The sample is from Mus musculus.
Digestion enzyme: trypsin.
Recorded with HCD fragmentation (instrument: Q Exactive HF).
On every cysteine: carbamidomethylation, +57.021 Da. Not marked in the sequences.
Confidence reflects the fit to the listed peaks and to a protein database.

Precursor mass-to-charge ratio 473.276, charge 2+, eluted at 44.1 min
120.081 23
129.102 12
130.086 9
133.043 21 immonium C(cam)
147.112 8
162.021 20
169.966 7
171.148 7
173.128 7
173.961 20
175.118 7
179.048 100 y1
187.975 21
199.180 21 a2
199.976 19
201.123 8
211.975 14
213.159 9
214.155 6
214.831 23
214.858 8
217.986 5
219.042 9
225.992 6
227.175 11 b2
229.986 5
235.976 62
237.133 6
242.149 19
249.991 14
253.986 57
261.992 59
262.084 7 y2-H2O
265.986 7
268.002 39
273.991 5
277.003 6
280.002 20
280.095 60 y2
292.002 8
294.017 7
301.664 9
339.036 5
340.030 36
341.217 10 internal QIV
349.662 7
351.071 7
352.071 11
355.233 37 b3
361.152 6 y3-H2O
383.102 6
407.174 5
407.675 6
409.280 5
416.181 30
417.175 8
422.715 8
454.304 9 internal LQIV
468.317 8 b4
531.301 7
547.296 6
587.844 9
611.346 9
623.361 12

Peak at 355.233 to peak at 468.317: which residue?
The observed gap, 113.084, agrees with the residue mass of leucine or isoleucine (L/I), 113.084.

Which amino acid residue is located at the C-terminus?
Cysteine, symbol C.

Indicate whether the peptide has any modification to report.
No, nothing to report.

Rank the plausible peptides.
1. LLQIVVTC	0.98

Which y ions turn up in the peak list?
y1 and y2.

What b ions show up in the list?
b2, b3 and b4.

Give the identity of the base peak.
The signal at m/z 179.048 is annotated y1: the last residue (C), charge 1+.

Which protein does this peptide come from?
CUB and zona pellucida-like domain-containing protein 1 (Cuzd1, P70412), residues 358 to 365.